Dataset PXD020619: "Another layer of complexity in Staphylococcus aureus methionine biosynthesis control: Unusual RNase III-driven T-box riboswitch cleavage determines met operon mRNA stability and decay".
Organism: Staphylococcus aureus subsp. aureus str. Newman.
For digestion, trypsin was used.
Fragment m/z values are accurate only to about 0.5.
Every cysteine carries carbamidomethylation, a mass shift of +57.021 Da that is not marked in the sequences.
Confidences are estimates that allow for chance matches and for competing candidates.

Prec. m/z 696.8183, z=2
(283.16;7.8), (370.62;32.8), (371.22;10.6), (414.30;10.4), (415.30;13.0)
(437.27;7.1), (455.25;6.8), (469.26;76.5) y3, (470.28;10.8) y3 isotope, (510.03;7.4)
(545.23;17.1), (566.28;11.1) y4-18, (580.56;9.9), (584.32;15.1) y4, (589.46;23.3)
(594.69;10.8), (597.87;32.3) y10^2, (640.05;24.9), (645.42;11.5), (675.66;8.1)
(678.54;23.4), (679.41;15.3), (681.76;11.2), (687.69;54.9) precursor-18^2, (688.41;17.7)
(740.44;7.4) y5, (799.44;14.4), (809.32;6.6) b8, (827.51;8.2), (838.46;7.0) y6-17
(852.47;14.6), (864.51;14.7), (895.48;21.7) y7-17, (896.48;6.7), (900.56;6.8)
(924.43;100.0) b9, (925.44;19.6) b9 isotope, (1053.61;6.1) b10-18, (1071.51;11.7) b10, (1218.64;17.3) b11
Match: [Gln->pyro-Glu]-QSPGQGDRDFFR, almost certain
Modified residues: cyclisation to pyroglutamate on the N-terminus | Formula: C60H85N19O20 | Theoretical neutral mass: 1391.6218 Da | Bond coverage: 6 of 11 | From protein: Serine protease HtrA-like (NWMN_1621, A0A0H3K902) | Order taken from the database: Q1-S2, P3-D7